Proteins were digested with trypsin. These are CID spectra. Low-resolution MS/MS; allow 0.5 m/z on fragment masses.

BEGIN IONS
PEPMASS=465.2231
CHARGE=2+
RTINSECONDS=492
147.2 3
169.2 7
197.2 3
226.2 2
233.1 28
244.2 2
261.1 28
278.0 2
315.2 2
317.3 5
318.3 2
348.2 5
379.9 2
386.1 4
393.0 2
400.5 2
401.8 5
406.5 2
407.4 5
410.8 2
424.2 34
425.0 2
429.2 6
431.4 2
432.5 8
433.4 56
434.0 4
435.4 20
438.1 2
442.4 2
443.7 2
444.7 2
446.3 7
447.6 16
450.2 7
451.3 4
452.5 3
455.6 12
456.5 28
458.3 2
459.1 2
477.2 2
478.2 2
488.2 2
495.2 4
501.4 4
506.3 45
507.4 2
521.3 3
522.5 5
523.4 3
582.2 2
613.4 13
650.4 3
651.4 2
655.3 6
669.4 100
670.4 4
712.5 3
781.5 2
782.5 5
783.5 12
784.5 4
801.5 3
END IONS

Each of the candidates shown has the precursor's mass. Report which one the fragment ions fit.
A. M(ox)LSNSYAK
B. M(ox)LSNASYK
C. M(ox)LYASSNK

Option C, M(ox)LYASSNK.

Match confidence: very high
Peak identities: 669.4 -> y6; 506.3 -> y5; 424.2 -> b3; 233.1 -> a2; 456.5 -> p-H2O++; 261.1 -> b2 or y2; 435.4 -> y4; 783.5 -> b7; 782.5 -> y7; 348.2 -> y3; 495.2 -> b4; 784.5 -> b7 isotope; 670.4 -> y6 isotope; 147.2 -> y1; 507.4 -> y5 isotope; 425.0 -> b3 isotope